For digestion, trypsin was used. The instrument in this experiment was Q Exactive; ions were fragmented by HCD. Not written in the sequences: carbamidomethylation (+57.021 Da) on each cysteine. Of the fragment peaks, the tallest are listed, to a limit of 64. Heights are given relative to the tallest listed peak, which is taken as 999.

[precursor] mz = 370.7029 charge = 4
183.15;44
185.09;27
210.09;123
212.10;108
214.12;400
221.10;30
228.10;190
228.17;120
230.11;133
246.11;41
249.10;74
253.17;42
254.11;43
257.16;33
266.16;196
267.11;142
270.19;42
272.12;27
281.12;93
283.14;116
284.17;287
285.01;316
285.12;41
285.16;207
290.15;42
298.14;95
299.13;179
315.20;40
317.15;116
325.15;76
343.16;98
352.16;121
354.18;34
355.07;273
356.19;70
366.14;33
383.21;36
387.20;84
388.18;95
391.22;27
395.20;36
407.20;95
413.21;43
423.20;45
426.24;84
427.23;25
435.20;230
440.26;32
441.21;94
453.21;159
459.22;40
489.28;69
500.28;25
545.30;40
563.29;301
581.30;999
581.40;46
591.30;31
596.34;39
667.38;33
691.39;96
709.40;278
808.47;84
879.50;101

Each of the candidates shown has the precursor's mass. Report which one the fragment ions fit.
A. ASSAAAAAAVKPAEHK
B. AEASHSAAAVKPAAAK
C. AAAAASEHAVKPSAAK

A = ASSAAAAAAVKPAEHK.

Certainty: 99%
Matched peaks: 212.10 = int SAA-H2O, 214.12 = int AAA, 228.10 = b3-H2O, 228.17 = int VK, 230.11 = int SAA, 246.11 = b3, 249.10 = int EH-H2O, 266.16 = y2-H2O, 267.11 = int EH, 284.17 = y2, 285.16 = int AAAA, 298.14 = int PAE, 299.13 = b4-H2O, 317.15 = b4, 388.18 = b5, 395.20 = y3-H2O, 413.21 = y3, 426.24 = int KPAE, 435.20 = int PAEH, 440.26 = y8++, 441.21 = b6-H2O, 459.22 = b6, 563.29 = y5-H2O, 581.30 = y5, 691.39 = y6-H2O, 709.40 = y6, 808.47 = y7, 879.50 = y8